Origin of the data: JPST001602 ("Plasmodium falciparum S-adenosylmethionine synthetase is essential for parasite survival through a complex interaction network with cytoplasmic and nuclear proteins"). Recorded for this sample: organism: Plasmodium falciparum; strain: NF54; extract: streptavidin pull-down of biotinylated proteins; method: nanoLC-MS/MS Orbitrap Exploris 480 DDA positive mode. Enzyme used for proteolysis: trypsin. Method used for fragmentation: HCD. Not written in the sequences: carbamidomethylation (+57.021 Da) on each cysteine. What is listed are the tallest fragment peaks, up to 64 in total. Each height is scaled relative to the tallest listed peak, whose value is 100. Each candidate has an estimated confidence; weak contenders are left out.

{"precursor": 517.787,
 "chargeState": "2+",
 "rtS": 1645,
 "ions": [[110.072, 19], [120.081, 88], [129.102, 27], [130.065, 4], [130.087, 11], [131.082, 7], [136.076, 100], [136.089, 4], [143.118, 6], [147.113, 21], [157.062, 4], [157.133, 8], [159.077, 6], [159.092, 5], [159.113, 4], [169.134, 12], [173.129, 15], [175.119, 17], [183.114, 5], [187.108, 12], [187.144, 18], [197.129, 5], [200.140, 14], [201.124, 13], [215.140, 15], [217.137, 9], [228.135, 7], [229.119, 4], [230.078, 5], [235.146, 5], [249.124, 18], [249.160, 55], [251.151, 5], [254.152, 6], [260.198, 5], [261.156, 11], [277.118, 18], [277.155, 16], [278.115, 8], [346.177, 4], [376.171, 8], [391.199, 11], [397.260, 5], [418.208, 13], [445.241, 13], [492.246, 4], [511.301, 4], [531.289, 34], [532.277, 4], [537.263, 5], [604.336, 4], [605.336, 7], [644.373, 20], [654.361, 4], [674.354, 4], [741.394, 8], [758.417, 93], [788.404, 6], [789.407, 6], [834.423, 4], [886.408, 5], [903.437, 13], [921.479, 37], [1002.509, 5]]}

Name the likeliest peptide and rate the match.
{"INYLLDQR": 0.95}

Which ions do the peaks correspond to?
136.076 imm(Y) | 175.119 y1 | 200.140 a2 | 228.135 b2 | 391.199 b3 | 418.208 y3 | 531.289 y4 | 644.373 y5 | 921.479 y7

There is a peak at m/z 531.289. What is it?
m/z 531.289 corresponds to y4, i.e. the last 4 residues (LDQR), charge 1+.

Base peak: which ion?
mz=136.076; ion=imm(Y); description=the immonium ion of tyrosine

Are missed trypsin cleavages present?
None.